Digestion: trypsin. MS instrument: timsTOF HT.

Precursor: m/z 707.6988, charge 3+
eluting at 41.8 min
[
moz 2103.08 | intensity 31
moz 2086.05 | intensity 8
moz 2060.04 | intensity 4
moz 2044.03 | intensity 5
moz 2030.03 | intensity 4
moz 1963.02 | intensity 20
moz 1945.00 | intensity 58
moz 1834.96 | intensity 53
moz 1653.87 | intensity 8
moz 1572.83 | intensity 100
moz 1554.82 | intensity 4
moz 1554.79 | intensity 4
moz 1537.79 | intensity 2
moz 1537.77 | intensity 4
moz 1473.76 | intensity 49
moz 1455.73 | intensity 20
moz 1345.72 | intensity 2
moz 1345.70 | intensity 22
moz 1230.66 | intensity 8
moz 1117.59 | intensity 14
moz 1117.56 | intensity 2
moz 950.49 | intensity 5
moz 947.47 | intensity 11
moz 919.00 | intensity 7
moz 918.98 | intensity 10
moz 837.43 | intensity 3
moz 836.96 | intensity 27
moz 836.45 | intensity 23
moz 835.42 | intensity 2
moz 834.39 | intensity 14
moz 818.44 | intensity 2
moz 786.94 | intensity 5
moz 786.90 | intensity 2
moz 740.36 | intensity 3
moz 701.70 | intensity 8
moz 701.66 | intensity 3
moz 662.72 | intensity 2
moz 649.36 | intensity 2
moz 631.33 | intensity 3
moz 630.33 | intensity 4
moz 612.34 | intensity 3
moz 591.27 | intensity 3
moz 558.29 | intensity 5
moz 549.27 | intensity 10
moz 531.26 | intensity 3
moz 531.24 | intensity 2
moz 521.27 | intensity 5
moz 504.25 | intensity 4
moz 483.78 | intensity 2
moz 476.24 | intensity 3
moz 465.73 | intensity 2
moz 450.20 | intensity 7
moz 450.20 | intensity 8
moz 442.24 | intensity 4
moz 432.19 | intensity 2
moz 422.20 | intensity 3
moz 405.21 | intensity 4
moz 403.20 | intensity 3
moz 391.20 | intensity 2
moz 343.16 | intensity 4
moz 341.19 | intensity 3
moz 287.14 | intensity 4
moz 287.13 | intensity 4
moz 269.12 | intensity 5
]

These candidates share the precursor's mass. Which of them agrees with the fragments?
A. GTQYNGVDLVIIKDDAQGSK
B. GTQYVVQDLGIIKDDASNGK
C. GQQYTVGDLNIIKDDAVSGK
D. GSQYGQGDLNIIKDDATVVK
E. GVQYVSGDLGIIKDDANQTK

The answer is B. Series b and y, matched ions: 5 for A, 15 for B, 0 for C, 0 for D and 2 for E.

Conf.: very strong
Identified fragments: 405.21 is y4, 591.27 is y6, 834.39 is y8, 947.47 is y9, 1117.59 is y11, 1230.66 is y12, 1345.70 is y13, 1473.76 is y14, 1572.83 is y15, 836.45 is y16 2+, 1834.96 is y17, 1963.02 is y18, 287.13 is b3, 450.20 is b4, 549.27 is b5, 465.73 is y9-NH3 2+, 1455.73 is y14-H2O, 1554.82 is y15-H2O, 1653.87 is y16-H2O, 1945.00 is y18-H2O, 269.12 is b3-H2O, 432.19 is b4-H2O, 531.26 is b5-H2O, 630.33 is b6-H2O, 950.49 is b18-H2O 2+, 422.20 is a4, 521.27 is a5, 701.70 is precursor-H2O 3+, 343.16 is internal VQD, 391.20 is internal QYV, 631.33 is b6-H2O M+1, 836.96 is y16 2+ M+1